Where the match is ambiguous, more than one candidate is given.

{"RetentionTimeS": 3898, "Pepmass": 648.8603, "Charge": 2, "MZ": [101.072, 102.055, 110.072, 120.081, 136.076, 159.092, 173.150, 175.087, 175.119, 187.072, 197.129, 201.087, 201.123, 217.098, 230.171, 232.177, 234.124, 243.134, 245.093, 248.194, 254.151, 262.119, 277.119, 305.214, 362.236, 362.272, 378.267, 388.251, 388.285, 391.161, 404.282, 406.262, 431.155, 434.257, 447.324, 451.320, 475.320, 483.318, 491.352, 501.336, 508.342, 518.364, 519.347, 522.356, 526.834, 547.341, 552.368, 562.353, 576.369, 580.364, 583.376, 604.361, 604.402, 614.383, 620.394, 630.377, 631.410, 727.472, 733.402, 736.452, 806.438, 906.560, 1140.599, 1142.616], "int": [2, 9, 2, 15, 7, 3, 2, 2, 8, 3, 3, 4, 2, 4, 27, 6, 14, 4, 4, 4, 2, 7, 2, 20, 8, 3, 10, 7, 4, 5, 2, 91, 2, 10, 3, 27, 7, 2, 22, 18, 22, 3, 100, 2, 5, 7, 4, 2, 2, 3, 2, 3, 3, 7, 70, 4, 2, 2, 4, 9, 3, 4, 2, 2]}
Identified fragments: 451.320 -> y_1 +K(tmtpro), 508.342 -> y_2 +G, 736.452 -> y_4 +DL, 906.560 -> y_6 +GL, 262.119 -> b_2 +NF, 391.161 -> b_3 +E, 604.402 -> y_3-NH3, 245.093 -> b_2-NH3, 431.155 -> b_4-NH3, 234.124 -> a_2, 102.055 -> imm. E, 120.081 -> imm. F, 305.214 -> whole tag
Proposed sequence: NFEGLDLGK(tmtpro)
Confidence in the match: 99%
Elemental formula: C52[13C]7H94N12[15N]2O18
Precursor mass error: +1.1 ppm
Matched intensity: 22%
Bonds covered: 5 of 8
Observed mass: 1295.706 Da
Stretches of unproven order: N1-F2, G4-L5, D6-L7

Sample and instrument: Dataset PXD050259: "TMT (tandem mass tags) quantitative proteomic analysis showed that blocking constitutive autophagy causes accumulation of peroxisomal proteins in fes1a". Taxonomy: Arabidopsis thaliana. The sample: material: seedlings; medium: MS solid medium. Protein cleavage by trypsin. Spectra from Q Exactive HF, fragmentation method HCD.